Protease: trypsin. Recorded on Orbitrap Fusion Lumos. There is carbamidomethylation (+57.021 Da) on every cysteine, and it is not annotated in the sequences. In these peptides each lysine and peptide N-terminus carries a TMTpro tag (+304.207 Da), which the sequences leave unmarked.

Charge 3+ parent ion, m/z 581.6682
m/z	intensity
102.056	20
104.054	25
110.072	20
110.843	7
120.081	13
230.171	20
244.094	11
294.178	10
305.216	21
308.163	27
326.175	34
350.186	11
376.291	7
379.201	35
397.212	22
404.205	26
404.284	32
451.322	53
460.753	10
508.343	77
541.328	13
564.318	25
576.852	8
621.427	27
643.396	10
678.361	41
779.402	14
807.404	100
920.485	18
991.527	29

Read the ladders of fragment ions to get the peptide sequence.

Since the precursor at m/z 581.6682 has charge 3+, its neutral mass is 1741.983 Da.

y series from the C-terminal end, starting value H2O + H+ (19.018):
y1 451.322: +432.304 = K(+304.21)
y2 508.343: +57.021 = G
y3 621.427: +113.084 = L/I
MH+ exceeds the last y ion by 1121.56, corresponding to unidentified residues

b ladder as read from the N-terminus, with a proton (1.007) as the base:
b1 404.284: +403.277 = V with the terminal +304.21
b2 564.318: +160.034 = C(+57.02)
b3 678.361: +114.043 = N
b4 807.404: +129.043 = E
b5 920.485: +113.081 = L/I
b6 991.527: +71.042 = A

The complement of y 621.427 lies 131.04 from b 991.527: M

The peptide assignment is VCNELAMLGK, for which the calculated mass is 1741.972 Da. The masses do not tell L from I, so that choice is not read from the ladders.

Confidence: 99%
Fragment assignments:
m/z 102.06: Imm-E
m/z 104.05: Imm-M
m/z 244.09: int. NE
m/z 305.22: whole tag
m/z 376.29: a1
m/z 404.28: b1
m/z 451.32: y1
m/z 508.34: y2
m/z 564.32: b2
m/z 621.43: y3
m/z 678.36: b3
m/z 779.40: a4
m/z 807.40: b4
m/z 920.49: b5
m/z 991.53: b6